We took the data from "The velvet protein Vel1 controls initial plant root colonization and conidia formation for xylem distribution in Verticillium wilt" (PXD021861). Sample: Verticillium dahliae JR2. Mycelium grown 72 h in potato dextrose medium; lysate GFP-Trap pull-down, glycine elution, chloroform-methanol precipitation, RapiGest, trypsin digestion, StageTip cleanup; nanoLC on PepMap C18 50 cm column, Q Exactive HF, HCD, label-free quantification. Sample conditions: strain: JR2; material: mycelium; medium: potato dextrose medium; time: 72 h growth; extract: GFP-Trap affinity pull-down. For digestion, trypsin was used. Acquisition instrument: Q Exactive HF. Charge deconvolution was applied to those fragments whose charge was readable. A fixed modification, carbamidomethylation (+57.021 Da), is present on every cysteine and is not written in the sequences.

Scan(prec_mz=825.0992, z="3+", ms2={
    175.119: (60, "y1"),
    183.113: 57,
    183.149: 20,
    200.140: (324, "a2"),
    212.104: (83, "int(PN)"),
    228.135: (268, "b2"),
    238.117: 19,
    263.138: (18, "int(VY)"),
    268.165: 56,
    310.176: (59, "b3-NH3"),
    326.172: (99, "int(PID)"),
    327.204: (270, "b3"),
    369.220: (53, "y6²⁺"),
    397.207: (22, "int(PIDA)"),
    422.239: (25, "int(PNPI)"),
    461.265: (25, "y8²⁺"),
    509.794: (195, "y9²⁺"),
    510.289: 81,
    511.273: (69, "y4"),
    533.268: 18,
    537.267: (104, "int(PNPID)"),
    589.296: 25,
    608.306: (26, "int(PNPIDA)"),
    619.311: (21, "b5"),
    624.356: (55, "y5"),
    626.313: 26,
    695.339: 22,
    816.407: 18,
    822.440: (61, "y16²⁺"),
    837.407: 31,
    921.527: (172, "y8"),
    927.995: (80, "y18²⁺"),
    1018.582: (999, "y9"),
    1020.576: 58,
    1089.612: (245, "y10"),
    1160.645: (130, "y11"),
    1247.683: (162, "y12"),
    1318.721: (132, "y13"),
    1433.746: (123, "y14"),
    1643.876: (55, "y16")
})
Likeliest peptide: NLVYEPNPIDASAAPPSLLAQHR
Reliability: secure, 99%
Alternative assignments: -
Modified residues: none
Calculated monoisotopic mass: 2472.2761 Da
Explained intensity: 90%
Bond coverage: 15 of 22
Residues the ladder does not order: N1-L2, Y4-E5, P6-N7, P8-I9, P16-S17, A20-H22